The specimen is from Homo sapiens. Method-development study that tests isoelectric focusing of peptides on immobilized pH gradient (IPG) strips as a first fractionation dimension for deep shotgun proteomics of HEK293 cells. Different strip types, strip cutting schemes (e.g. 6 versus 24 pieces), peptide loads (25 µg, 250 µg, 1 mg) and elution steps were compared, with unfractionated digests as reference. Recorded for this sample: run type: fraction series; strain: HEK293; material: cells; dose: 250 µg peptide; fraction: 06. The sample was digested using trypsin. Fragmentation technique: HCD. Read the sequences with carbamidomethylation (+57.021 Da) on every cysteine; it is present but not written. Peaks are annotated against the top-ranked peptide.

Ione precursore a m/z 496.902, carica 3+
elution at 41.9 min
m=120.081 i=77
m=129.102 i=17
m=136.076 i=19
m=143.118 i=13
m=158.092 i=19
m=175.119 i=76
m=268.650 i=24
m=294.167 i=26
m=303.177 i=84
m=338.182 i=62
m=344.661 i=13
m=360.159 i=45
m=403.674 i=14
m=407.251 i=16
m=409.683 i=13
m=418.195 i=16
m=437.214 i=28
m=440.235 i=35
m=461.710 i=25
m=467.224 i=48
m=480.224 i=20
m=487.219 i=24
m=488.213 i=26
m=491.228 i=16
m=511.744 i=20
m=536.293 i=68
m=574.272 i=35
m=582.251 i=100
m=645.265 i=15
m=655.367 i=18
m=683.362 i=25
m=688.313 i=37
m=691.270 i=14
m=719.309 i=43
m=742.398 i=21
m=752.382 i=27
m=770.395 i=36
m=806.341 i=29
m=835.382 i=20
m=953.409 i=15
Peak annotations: y1 175.12, y2 338.18, y3 467.22, y4 582.25, y5 719.31, y5++ 360.16, y6 806.34, y6++ 403.67, y7 953.41, b2 294.17, b3 407.25, b4 536.29, b4++ 268.65, b5 683.36, b6 770.40, b8++ 511.74, y1-NH3 158.09, b6-H2O 752.38, a5 655.37, a6 742.40, prec-NH3+++ 491.23, immonium F 120.08, immonium Y 136.08
Match: RHLEFSHDQ[Deamidated]YR
Certainty: 99%
PTMs: deamidation on Q9 | Calculated monoisotopic mass: 1487.6906 Da | Matched intensity: 66% | Bonds covered: 9 of 10 | From protein: N-acetylneuraminate-9-phosphate synthase (NANS, Q9NR45) | Location: 86-96 | Observed mass: 1487.684 Da